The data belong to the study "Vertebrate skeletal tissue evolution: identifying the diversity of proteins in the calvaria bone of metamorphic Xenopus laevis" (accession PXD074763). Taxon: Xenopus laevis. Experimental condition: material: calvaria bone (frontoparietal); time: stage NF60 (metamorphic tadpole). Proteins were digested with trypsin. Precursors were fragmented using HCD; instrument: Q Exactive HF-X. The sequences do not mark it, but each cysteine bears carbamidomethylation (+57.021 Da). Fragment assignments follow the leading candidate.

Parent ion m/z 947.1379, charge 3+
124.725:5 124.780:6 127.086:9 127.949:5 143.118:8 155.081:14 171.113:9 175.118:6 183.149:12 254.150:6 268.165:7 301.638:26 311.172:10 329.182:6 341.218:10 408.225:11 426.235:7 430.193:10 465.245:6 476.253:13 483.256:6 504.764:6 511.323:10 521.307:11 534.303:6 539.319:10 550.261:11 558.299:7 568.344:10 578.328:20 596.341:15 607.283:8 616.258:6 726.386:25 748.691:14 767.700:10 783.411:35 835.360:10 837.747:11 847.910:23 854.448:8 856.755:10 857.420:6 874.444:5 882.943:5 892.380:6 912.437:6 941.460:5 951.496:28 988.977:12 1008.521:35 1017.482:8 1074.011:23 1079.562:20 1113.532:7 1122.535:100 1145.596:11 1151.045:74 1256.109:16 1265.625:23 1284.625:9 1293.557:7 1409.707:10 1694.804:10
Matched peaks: 1122.535 -> y26++ | 1151.045 -> y27++ | 783.411 -> y9 | 1008.521 -> y12 | 951.496 -> y11 | 726.386 -> y8 | 1074.011 -> y25++ | 1265.625 -> y15 | 1079.562 -> y13 | 578.328 -> b7-H2O | 1256.109 -> y29++ | 596.341 -> b7 | 155.081 -> int(GP) | 476.253 -> y11++ | 988.977 -> y23++ | 408.225 -> b5-H2O | 521.307 -> b6-H2O | 856.755 -> y30+++ | 568.344 -> a7 | 430.193 -> int(DKGE) | 539.319 -> b6 | 511.323 -> a6 | 311.172 -> b4-H2O | 1284.625 -> y30++ | 171.113 -> b2 | 127.086 -> int(GP-CO) | 143.118 -> a2 | 1017.482 -> y24++ | 854.448 -> y10 | 426.235 -> b5 | 268.165 -> int(GPI) | 558.299 -> y6 | 1113.532 -> y26-H2O++ | 329.182 -> b4 | 504.764 -> y12++ | 175.118 -> y1 | 254.150 -> b3-H2O | 941.460 -> parent-NH3+++
Rank 1: GLTGPIGPP[+15.9949]GP[+15.9949]GGAP[+15.9949]GDKGEAGPAGPAGPTGAR
How sure: uncertain